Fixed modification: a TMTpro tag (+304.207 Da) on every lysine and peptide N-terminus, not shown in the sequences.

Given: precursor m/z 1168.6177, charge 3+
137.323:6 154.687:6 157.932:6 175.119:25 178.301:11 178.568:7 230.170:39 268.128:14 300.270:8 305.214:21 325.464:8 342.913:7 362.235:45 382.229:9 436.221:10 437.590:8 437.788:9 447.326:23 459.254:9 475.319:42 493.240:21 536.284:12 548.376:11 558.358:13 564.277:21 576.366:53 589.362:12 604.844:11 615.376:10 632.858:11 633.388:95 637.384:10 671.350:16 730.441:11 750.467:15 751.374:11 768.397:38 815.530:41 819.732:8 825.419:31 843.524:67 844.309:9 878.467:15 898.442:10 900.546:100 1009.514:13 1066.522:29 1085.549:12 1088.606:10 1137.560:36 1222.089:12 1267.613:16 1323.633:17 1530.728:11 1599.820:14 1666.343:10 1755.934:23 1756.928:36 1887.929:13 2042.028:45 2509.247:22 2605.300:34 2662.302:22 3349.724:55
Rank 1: GLTGPIGPP[Oxidation]GPAGAP[Oxidation]GDKGEAGPSGPP[Oxidation]GPTGAR, probability 60%
Matched peaks:
175.119,y_1
268.128,int GPP[Oxidation]
305.214,tag ion
362.235,b_1
436.221,int PP[Oxidation]GPA
447.326,a_2
475.319,b_2
493.240,int PP[Oxidation]GPAG
548.376,a_3
558.358,b_3-H2O
576.366,b_3
615.376,b_4-H2O
633.388,b_4
671.350,y_7
730.441,b_5
751.374,y_8-NH3
768.397,y_8
815.530,a_6
825.419,y_9
843.524,b_6
878.467,y_16^2
900.546,b_7
1066.522,y_12
1137.560,y_13
1323.633,y_15
1755.934,y_16
1756.928,y_16+i

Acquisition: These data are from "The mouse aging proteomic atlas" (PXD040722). The sample material stems from Mus musculus. Experimental condition: strain: C57BL/6J; genotype: wild type; mixed in run: ages 6, 15, 24 and 30 months. Enzyme: trypsin. Note that the instrument was Orbitrap Fusion Lumos.